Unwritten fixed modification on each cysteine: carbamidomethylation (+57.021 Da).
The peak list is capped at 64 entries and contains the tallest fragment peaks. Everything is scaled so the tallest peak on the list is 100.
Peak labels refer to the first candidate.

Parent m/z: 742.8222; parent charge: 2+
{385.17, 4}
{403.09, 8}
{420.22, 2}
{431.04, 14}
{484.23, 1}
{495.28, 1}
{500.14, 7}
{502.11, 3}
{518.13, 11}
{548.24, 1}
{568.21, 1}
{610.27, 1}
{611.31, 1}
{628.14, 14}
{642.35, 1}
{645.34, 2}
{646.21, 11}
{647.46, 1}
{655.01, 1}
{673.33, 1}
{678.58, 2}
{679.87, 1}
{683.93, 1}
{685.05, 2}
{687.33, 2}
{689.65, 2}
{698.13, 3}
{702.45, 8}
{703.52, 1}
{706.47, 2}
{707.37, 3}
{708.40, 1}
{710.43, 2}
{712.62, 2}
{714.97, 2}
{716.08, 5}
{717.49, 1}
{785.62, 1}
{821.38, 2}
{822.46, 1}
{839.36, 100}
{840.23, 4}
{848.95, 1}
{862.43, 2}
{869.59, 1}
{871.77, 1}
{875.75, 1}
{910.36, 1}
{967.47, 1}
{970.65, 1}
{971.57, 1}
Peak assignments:
| m/z | ion |
|---|---|
| 645.34 | y6 |
| 839.36 | y8 |
| 431.04 | b4 |
| 518.13 | b5 |
| 646.21 | b6 |
| 821.38 | y8-H2O |
| 500.14 | b5-H2O |
| 403.09 | a4 |
| 628.14 | b6-H2O or y6-NH3 |
| 822.46 | y8-H2O 13C |
What it could be:
#1 [Gln->pyro-Glu]-QDGFSQPPPGNSDR	90%
Modifications: cyclisation to pyroglutamate on the N-terminus; Molecular formula: C62H89N19O24; Calculated mass: 1483.6328 Da; Precursor error: -2.0 ppm; Matched intensity: 69%; Backbone bonds with an ion: 4 of 13; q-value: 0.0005; Precursor neutral mass: 1483.630 Da

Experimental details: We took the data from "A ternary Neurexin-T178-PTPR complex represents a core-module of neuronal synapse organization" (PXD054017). Species in the dataset: Mus musculus and Rattus norvegicus. Brain or neuron membrane fractions solubilized in CL-91, affinity-purified, run briefly on SDS-PAGE, lanes cut in two sections, in-gel trypsin digest; nanoLC C18, acetic acid/acetonitrile gradient, Orbitrap Elite (CID top10) or Q Exactive HF-X (HCD top25), positive mode. Conditions of this sample: material: brain membrane fraction; treatment: affinity purification with anti-NRX1A; method: Orbitrap Elite, CID top10. The proteins were cleaved with trypsin. Precursors were fragmented using CID. Fragment tolerance: 0.5 m/z.